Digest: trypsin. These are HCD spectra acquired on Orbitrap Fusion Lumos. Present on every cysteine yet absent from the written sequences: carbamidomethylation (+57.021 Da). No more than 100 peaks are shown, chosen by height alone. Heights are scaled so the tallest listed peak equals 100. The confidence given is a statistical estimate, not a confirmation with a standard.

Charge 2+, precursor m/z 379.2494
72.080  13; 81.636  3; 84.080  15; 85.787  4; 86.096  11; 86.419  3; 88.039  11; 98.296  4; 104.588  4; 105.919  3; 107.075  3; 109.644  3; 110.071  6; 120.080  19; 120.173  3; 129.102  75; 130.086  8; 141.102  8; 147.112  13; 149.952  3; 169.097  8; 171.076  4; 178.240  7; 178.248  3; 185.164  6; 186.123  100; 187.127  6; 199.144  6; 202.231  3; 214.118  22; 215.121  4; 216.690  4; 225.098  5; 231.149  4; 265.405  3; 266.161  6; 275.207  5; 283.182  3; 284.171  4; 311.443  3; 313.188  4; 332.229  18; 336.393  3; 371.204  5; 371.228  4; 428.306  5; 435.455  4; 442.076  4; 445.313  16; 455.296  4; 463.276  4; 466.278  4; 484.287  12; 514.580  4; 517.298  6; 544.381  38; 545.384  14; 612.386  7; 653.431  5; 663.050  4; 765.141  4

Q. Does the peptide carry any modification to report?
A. No, none.

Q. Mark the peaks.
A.
| m/z | ion |
|---|---|
| 72.080 | imm(V) |
| 84.080 | imm(K-17) |
| 86.096 | imm(L/I) |
| 129.102 | y1-18 |
| 130.086 | y1-17 |
| 147.112 | y1 |
| 186.123 | a2 |
| 187.127 | a2 isotope |
| 199.144 | VV internal |
| 214.118 | b2 |
| 215.121 | b2 isotope |
| 275.207 | y2 |
| 313.188 | b3 |
| 332.229 | y3 |
| 445.313 | y4 |
| 544.381 | y5 |
| 545.384 | y5 isotope |

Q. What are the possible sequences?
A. NVVIGKK
Assignment confidence: very high

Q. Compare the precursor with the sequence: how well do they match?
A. The theoretical value, m/z 379.2502, yields a relative error of -2.0 ppm.

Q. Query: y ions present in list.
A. y1, y2, y3, y4 and y5.

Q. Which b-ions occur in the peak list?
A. b2 and b3.

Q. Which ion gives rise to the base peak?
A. The peak at m/z 186.123 comes from a2, that is, the first 2 residues (NV), charge 1+, minus CO.